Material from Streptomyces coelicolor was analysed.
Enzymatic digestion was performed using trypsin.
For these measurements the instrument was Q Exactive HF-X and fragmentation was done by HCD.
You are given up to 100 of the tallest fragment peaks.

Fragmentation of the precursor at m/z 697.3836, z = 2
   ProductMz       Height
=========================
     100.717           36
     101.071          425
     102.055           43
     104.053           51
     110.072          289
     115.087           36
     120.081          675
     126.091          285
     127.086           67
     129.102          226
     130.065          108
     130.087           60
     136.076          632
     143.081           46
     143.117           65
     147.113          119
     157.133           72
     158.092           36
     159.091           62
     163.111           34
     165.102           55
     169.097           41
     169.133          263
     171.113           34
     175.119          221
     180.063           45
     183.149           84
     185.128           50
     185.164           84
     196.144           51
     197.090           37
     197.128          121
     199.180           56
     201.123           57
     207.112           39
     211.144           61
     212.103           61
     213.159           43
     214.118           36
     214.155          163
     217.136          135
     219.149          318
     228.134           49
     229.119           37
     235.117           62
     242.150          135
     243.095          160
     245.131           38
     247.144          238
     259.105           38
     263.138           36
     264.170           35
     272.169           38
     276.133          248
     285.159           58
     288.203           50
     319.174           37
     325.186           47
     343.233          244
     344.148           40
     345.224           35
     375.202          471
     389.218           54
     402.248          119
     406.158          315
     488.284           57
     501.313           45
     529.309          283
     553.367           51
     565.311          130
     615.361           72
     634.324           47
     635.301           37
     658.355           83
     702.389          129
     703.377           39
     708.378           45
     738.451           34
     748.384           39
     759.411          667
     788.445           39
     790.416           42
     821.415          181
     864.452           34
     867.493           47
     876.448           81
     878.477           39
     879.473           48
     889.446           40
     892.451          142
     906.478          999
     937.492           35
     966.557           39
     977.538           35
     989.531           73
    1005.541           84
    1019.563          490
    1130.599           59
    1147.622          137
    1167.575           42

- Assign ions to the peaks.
  imm. Q 101.071
imm. F 120.081
internal GI-CO 143.117
y1-NH3 158.092
internal GI 171.113
y1 175.119
internal NV 214.118
internal QI-CO 214.155
a2 219.149
internal GGI 228.134
internal QI 242.150
b2 247.144
internal GSN 259.105
internal FQ 276.133
y2 288.203
y3 345.224
b3 375.202
internal FQI 389.218
y4 402.248
b4 488.284
y5 501.313
y11-H2O^2 565.311
y6 615.361
y7 702.389
y8 759.411
y9-NH3 889.446
y9 906.478
y10 1019.563
y11-NH3 1130.599
y11 1147.622

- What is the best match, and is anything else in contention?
  1. VFQIFGSNVGGIR	high, 99%

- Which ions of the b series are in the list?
  b2, b3 and b4.

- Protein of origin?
  BldKB, putative ABC transport system lipoprotein (bldKB, Q93IU2), residues 571 to 583.

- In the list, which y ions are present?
  y1, y2, y3, y4, y5, y6, y7, y8, y9, y10 and y11.